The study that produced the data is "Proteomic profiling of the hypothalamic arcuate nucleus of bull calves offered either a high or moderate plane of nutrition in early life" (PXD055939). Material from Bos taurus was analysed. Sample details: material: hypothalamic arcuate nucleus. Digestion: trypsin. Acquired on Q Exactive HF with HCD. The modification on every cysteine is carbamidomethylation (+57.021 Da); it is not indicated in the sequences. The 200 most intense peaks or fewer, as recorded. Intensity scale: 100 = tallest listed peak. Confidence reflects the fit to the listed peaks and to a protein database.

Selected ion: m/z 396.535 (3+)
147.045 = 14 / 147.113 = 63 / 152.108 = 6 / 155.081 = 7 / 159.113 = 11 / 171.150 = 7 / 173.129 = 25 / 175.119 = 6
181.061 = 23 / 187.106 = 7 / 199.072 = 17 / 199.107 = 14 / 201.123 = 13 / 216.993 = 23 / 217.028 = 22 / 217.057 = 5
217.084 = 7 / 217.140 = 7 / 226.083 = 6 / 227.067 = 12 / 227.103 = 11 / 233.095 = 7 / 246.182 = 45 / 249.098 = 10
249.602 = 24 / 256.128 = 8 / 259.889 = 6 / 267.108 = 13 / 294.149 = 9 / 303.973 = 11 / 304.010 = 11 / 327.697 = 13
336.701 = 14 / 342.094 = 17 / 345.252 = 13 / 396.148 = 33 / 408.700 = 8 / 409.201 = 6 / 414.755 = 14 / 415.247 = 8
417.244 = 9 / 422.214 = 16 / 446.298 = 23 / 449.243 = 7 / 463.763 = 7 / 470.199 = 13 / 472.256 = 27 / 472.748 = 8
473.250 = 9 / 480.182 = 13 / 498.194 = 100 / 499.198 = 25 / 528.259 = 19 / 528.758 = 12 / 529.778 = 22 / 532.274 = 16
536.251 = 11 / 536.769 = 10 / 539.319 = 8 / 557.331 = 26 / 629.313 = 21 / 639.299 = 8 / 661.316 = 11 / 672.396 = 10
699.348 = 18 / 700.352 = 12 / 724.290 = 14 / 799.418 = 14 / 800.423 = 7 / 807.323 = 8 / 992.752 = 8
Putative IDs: {"EDDRPETVVK": "99%"}
Mods: none
Chemical formula: C49H82N14O20
Monoisotopic mass: 1186.5830 Da
Matched intensity: 46%
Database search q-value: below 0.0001
Protein match: GTP:AMP phosphotransferase AK3, mitochondrial (AK3, P08760)
Location: 162-171
Order not shown by the fragments: P5-E6
Assigned peaks: 147.113 = y1 | 246.182 = y2 | 345.252 = y3 | 173.129 = y3(2+) | 446.298 = y4 | 672.396 = y6 | 336.701 = y6(2+) | 414.755 = y7(2+) | 529.778 = y9(2+) | 557.331 = y5-18 | 327.697 = y6-18(2+) | 227.067 = b2-18 | 342.094 = b3-18 | 498.194 = b4-18 | 249.602 = b4-18(2+) | 724.290 = b6-18 | 217.084 = a2 | 199.107 = int(PE-28) | 201.123 = int(TV) | 227.103 = int(PE) | 499.198 = b4-18 13C